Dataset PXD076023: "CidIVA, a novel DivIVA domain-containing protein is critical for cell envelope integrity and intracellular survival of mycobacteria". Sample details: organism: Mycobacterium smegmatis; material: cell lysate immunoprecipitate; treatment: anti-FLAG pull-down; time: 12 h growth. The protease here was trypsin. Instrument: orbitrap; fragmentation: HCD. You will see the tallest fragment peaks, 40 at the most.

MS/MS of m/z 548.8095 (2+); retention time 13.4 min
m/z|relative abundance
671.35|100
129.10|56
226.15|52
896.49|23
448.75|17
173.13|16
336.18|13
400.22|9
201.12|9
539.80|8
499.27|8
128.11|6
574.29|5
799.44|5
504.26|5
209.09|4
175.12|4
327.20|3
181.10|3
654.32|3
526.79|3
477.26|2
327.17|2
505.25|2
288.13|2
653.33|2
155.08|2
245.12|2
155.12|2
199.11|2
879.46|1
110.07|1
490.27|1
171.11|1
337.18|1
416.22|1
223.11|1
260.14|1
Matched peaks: 175.12 [y1 +R], 416.22 [y4 +GPS], 574.29 [y6 +GT], 671.35 [y7 +P], 336.18 [y7++], 799.44 [y8 +K], 400.22 [y8++], 896.49 [y9 +P], 448.75 [y9++], 499.27 [y10++ +T], 201.12 [b2 +VT], 245.12 [y2-NH3], 653.33 [y7-H2O], 654.32 [y7-NH3], 327.17 [y7-H2O++], 879.46 [y9-NH3], 490.27 [y10-H2O++], 173.13 [a2], 539.80 [prec-H2O++], 155.08 [internal PG], 171.11 [internal TP-CO], 181.10 [internal TP-H2O], 199.11 [internal TP], 226.15 [internal PK], 327.20 [internal TPK]
Top candidate: VTPKPGTGPSR, secure
Modified residues: none | Theoretical neutral mass: 1095.6037 Da | Matched intensity: 77% | Residues the ladder does not order: G6-T7, G8-S10